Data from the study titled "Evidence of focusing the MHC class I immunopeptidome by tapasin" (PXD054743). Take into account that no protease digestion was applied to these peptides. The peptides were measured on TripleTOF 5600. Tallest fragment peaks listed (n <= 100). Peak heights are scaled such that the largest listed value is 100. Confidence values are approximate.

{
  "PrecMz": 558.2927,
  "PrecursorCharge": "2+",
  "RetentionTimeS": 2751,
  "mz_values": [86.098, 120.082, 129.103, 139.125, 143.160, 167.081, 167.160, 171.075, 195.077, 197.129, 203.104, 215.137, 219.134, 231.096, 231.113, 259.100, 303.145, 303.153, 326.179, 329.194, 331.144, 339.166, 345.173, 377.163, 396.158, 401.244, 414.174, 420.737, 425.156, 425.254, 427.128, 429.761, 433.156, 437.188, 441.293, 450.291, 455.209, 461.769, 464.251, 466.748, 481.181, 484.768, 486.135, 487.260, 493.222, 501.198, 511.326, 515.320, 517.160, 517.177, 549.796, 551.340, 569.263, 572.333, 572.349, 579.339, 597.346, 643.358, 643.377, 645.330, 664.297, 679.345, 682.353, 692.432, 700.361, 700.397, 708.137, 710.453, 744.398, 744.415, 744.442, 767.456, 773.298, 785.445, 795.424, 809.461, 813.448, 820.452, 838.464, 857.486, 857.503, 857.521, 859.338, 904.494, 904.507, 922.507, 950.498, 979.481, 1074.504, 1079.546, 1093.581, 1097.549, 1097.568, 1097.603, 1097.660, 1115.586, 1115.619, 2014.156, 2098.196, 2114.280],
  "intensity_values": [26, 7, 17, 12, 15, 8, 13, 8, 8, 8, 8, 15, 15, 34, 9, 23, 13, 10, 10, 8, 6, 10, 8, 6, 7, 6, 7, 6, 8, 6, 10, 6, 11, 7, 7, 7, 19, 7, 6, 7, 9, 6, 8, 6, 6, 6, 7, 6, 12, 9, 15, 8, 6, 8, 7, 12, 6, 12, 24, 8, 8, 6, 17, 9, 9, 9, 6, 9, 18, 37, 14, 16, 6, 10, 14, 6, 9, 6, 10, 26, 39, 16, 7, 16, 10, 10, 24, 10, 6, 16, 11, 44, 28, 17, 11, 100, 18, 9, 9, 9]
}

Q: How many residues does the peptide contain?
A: The peptide has 9 residues.

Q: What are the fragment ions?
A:
86.098,immonium L/I
120.082,immonium F
231.096,a2+
303.145,y2+
329.194,internal TAR
420.737,y7-NH3++
455.209,b4-H2O+
466.748,b8-H2O++
484.768,y8-H2O++
572.333,y4+
643.358,y5+
682.353,b6-H2O+
700.361,b6+
744.415,y6+
795.424,b7-H2O+
813.448,b7+
857.503,y7+
922.507,a8+
950.498,b8+
1115.586,parent+

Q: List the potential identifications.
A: EEITARLHF
Confidence: probable, 90%
Could also be: none found

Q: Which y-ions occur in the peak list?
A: y2, y4, y5, y6 and y7.